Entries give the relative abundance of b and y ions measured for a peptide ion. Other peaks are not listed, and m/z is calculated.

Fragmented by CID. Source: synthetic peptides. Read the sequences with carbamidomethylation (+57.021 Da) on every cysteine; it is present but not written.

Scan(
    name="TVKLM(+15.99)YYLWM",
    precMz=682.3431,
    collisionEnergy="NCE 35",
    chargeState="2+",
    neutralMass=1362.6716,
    productMz=np.array([201.123, 295.173, 329.218, 336.138, 442.302, 449.222, 458.236, 514.778, 582.285, 589.338, 607.818, 612.285, 631.819, 752.401, 775.348, 915.464, 922.384, 1028.548, 1035.468, 1163.563, 1214.628, 1262.631]),
    y=np.array([2, 1, 4, 37, 5, 8, 1, 8, 4, 23, 96, 14, 2, 21, 17, 22, 5, 100, 9, 19, 14, 1]),
    ion=["b2", "b5++", "b3", "y2", "b4", "y3", "b7++", "b8++", "y8++", "b5", "b9++", "y4", "y9++", "b6", "y5", "b7", "y6", "b8", "y7", "y8", "b9", "y9"]
)

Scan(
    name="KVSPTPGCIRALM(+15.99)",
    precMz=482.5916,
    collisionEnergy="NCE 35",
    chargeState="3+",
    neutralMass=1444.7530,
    productMz=np.array([158.105, 166.053, 228.171, 253.641, 257.155, 279.137, 305.682, 310.183, 315.203, 334.192, 350.174, 390.199, 412.255, 414.208, 418.710, 467.236, 470.750, 506.276, 513.303, 517.760, 548.800, 566.286, 584.319, 609.802, 610.356, 619.360, 640.861, 659.336, 667.377, 779.390, 827.408, 836.412, 933.464, 940.492]),
    y=np.array([1, 13, 2, 1, 1, 5, 1, 4, 6, 6, 4, 11, 2, 15, 2, 84, 31, 22, 33, 2, 14, 8, 15, 6, 6, 24, 100, 14, 6, 7, 4, 5, 2, 1]),
    ion=["b3++", "y1", "b2", "y4++", "b5++", "y2", "b6++", "y5++", "b3", "b7++", "y3", "y6++", "b4", "b8++", "y7++", "y8++", "b9++", "y4", "b5", "y9++", "b10++", "y10++", "b11++", "y11++", "b6", "y5", "b12++", "y12++", "b7", "y6", "b8", "y7", "y8", "b9"]
)

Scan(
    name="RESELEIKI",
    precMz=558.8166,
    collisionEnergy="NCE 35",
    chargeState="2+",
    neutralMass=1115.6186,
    productMz=np.array([260.197, 286.151, 308.158, 308.207, 372.680, 372.729, 373.183, 373.281, 416.245, 429.222, 480.766, 502.226, 502.324, 615.310, 615.408, 744.352, 744.450, 831.482, 857.436, 960.525, 985.531]),
    y=np.array([18, 1, 1, 1, 1, 1, 22, 22, 1, 1, 1, 36, 36, 11, 11, 82, 82, 1, 100, 1, 7]),
    ion=["y2", "b2", "b5++", "y5++", "b6++", "y6++", "b3", "y3", "y7++", "b7++", "y8++", "b4", "y4", "b5", "y5", "b6", "y6", "y7", "b7", "y8", "b8"]
)

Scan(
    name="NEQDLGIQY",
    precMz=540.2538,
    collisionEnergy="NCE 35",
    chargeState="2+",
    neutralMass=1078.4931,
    productMz=np.array([182.081, 244.093, 310.140, 372.151, 423.224, 480.245, 593.329, 600.262, 657.284, 708.356, 770.368, 836.415, 898.427, 965.457]),
    y=np.array([100, 65, 37, 8, 10, 5, 3, 7, 7, 4, 40, 7, 86, 3]),
    ion=["y1", "b2", "y2", "b3", "y3", "y4", "y5", "b5", "b6", "y6", "b7", "y7", "b8", "y8"]
)

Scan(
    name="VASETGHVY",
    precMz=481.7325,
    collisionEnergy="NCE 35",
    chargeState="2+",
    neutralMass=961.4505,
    productMz=np.array([171.113, 182.081, 238.119, 258.145, 281.150, 341.661, 353.164, 391.196, 396.680, 418.208, 432.198, 475.230, 488.235, 545.257, 576.278, 682.315, 705.320, 781.384, 792.352, 863.389]),
    y=np.array([23, 8, 1, 5, 4, 1, 1, 10, 13, 2, 3, 6, 2, 1, 21, 4, 9, 11, 100, 10]),
    ion=["b2", "y1", "y4++", "b3", "y2", "b7++", "y6++", "b8++", "y7++", "y3", "y8++", "y4", "b5", "b6", "y5", "b7", "y6", "b8", "y7", "y8"]
)

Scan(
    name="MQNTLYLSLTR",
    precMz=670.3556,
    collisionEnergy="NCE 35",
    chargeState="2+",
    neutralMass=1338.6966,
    productMz=np.array([260.106, 276.167, 295.187, 374.149, 389.251, 433.261, 475.197, 476.283, 483.785, 588.281, 589.367, 604.835, 751.344, 752.430, 864.428, 865.514, 951.460, 966.562, 1064.544, 1080.605, 1165.592, 1208.663]),
    y=np.array([19, 6, 1, 7, 10, 1, 10, 42, 1, 21, 41, 7, 8, 100, 10, 37, 3, 18, 4, 61, 2, 2]),
    ion=["b2", "y2", "y5++", "b3", "y3", "y7++", "b4", "y4", "y8++", "b5", "y5", "y10++", "b6", "y6", "b7", "y7", "b8", "y8", "b9", "y9", "b10", "y10"]
)

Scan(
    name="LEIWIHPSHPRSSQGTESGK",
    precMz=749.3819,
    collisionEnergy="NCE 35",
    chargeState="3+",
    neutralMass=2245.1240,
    productMz=np.array([243.134, 261.132, 291.166, 356.218, 397.188, 420.209, 445.250, 521.257, 542.297, 557.296, 567.281, 578.278, 605.822, 635.810, 655.381, 679.326, 683.873, 706.337, 727.389, 727.853, 792.440, 793.369, 796.382, 834.934, 852.924, 863.445, 880.401, 889.493, 913.968, 945.964, 976.525, 1022.006, 1050.516, 1113.584, 1133.555, 1210.637, 1270.613, 1357.646, 1366.738, 1454.698, 1591.757]),
    y=np.array([8, 1, 3, 6, 1, 2, 1, 2, 14, 2, 11, 1, 2, 8, 11, 10, 1, 8, 9, 100, 18, 8, 70, 2, 44, 1, 7, 1, 4, 45, 2, 2, 3, 3, 2, 1, 3, 2, 1, 3, 1]),
    ion=["b2", "y5++", "y3", "b3", "y8++", "y4", "b7++", "y5", "b4", "b9++", "y11++", "y6", "b10++", "y12++", "b5", "y13++", "b11++", "y7", "b12++", "y14++", "b6", "y8", "y15++", "b14++", "y16++", "b15++", "y9", "b7", "b16++", "y17++", "b8", "b18++", "b19++", "b9", "y11", "b10", "y12", "y13", "b11", "y14", "y15"]
)

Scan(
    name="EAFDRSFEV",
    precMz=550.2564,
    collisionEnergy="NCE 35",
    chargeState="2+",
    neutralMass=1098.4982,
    productMz=np.array([201.087, 247.129, 310.145, 319.169, 348.155, 353.661, 394.197, 427.196, 450.217, 463.182, 481.229, 485.735, 491.717, 619.283, 637.330, 706.315, 752.357, 853.384, 899.426, 970.463, 982.427]),
    y=np.array([8, 18, 1, 1, 2, 1, 7, 7, 13, 4, 7, 3, 100, 6, 7, 6, 15, 26, 21, 1, 19]),
    ion=["b2", "y2", "b5++", "y5++", "b3", "b6++", "y3", "b7++", "y7++", "b4", "y4", "y8++", "b8++", "b5", "y5", "b6", "y6", "b7", "y7", "y8", "b8"]
)

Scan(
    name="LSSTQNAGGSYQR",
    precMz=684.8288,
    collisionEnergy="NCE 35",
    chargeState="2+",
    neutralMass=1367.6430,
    productMz=np.array([201.123, 288.155, 303.178, 334.162, 369.680, 389.203, 466.241, 490.731, 517.262, 541.255, 553.273, 584.771, 610.294, 628.287, 631.305, 667.316, 702.342, 738.353, 759.363, 816.385, 852.396, 903.417, 980.454, 1066.480, 1081.502, 1168.534, 1194.539, 1255.566]),
    y=np.array([1, 1, 5, 1, 1, 1, 12, 3, 5, 7, 12, 20, 21, 8, 7, 100, 8, 27, 2, 2, 38, 2, 17, 2, 6, 6, 6, 1]),
    ion=["b2", "b3", "y2", "y6++", "y7++", "b4", "y3", "y9++", "b5", "y10++", "y4", "y11++", "y5", "y12++", "b6", "y6", "b7", "y7", "b8", "b9", "y8", "b10", "y9", "b11", "y10", "y11", "b12", "y12"]
)

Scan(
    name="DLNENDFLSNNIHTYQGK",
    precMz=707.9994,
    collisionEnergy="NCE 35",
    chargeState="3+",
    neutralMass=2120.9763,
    productMz=np.array([204.134, 229.118, 248.132, 332.193, 343.161, 367.185, 472.204, 480.749, 495.256, 537.770, 581.286, 586.247, 596.304, 637.828, 701.274, 733.363, 763.847, 768.876, 814.371, 825.897, 846.447, 848.342, 890.418, 947.440, 959.932, 960.490, 961.426, 988.443, 1048.458, 1161.565, 1162.501, 1274.649, 1276.544, 1389.628, 1421.717]),
    y=np.array([1, 3, 1, 1, 3, 1, 7, 7, 1, 15, 37, 4, 2, 30, 1, 5, 1, 27, 2, 57, 3, 2, 40, 100, 1, 2, 4, 1, 1, 2, 2, 1, 1, 1, 1]),
    ion=["y2", "b2", "y4++", "y3", "b3", "y6++", "b4", "y8++", "y4", "y9++", "y10++", "b5", "y5", "y11++", "b6", "y6", "b13++", "y13++", "b14++", "y14++", "y7", "b7", "y15++", "y16++", "b16++", "y8", "b8", "b17++", "b9", "y10", "b10", "y11", "b11", "b12", "y12"]
)

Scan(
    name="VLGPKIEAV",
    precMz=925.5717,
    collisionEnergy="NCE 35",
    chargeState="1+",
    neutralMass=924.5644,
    productMz=np.array([367.234, 431.250, 495.329, 559.345, 608.413, 656.398, 713.419, 737.456, 808.493, 826.503]),
    y=np.array([1, 1, 22, 5, 73, 33, 84, 80, 100, 12]),
    ion=["b4", "y4", "b5", "y5", "b6", "y6", "y7", "b7", "b8", "y8"]
)

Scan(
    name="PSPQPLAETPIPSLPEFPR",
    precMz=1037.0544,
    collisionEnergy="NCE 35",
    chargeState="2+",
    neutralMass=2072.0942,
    productMz=np.array([410.203, 419.240, 507.256, 528.298, 548.283, 620.340, 627.348, 645.336, 691.377, 727.388, 758.420, 820.420, 832.456, 845.452, 896.486, 921.468, 942.504, 945.012, 988.528, 1018.520, 1055.588, 1131.604, 1152.641, 1228.657, 1253.689, 1315.689, 1382.731, 1428.773, 1453.769, 1525.826, 1566.853, 1654.869, 1663.905, 1791.964, 1801.937, 1889.017, 1898.990]),
    y=np.array([9, 7, 4, 1, 2, 5, 2, 55, 11, 1, 10, 16, 43, 4, 1, 21, 84, 99, 11, 10, 3, 32, 100, 2, 51, 5, 26, 23, 20, 1, 3, 4, 58, 1, 2, 1, 1]),
    ion=["b4", "y3", "b5", "y9++", "y4", "b6", "y11++", "y5", "b7", "y13++", "y6", "b8", "y15++", "y7", "y16++", "b9", "y8", "y17++", "y18++", "b10", "y9", "b11", "y10", "b12", "y11", "b13", "y12", "b14", "y13", "b15", "y14", "b16", "y15", "y16", "b17", "y17", "b18"]
)